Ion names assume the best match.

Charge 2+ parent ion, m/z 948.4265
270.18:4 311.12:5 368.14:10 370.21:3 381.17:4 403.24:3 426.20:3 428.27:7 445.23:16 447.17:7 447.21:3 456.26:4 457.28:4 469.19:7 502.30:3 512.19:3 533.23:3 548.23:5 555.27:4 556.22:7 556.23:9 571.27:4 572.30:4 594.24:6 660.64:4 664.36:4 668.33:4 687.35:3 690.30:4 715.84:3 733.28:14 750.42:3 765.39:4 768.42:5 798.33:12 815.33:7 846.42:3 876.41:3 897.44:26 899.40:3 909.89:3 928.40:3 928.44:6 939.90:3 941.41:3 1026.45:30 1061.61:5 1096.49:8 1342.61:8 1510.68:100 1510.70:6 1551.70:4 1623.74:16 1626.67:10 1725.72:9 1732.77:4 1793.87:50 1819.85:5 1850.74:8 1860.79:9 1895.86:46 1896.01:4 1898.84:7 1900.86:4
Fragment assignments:
548.23	y4+
798.33	y6+ +SY
1096.49	y10+
1626.67	y14+
1725.72	y15+ +V
270.18	b3+ +AVV
456.26	b4+ +W
428.27	a4+
939.90	p-NH3++
Best hit: AVVWDNDGLGASYRDEE
Estimated confidence: favoured
Alternative assignments: none in contention
Measured neutral mass: 1894.838 Da

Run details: Sample organism: Caulobacter vibrioides NA1000. Proteins were proteolysed with trypsin. The mass spectrometer used for acquisition was timsTOF Pro.